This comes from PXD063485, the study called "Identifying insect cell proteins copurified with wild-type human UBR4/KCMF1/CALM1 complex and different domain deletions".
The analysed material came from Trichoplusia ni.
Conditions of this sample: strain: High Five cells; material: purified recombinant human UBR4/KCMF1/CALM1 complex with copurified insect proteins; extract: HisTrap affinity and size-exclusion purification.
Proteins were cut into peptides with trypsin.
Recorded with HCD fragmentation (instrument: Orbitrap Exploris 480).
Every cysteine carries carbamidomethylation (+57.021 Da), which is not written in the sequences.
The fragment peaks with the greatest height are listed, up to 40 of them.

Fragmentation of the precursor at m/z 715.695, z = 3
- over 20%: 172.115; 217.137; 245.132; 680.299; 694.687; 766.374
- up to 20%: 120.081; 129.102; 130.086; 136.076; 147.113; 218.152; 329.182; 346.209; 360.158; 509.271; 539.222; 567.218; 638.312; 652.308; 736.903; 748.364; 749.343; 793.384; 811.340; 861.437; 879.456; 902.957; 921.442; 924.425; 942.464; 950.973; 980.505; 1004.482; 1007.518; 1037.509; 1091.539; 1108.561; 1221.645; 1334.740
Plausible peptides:
1) MLDENAHLIQTIQEYQAK (confidence 99%)
Mods: none | Calculated monoisotopic mass: 2144.0572 Da | Share of listed intensity explained: 69% | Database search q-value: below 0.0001 | From protein: Proline-rich protein 2-like (LOC113493291, A0A7E5VFD5) | Organism: Trichoplusia ni | Measured neutral mass: 2144.063 Da | Residues the ladder does not order: E4-H7
Matched peaks: 129.102 (y1-H2O), 130.086 (y1-NH3), 136.076 (Imm-Y), 147.113 (y1), 217.137 (a2), 218.152 (y2), 245.132 (b2), 329.182 (y3-NH3), 346.209 (y3), 360.158 (b3), 509.271 (y4), 638.312 (y5), 748.364 (y6-H2O), 749.343 (y6-NH3), 766.374 (y6), 811.340 (b7), 879.456 (y7), 924.425 (b8), 942.464 (y16-NH3++), 950.973 (y16++), 980.505 (y8), 1007.518 (y17++), 1037.509 (b9), 1091.539 (y9-NH3), 1108.561 (y9), 1221.645 (y10), 1334.740 (y11)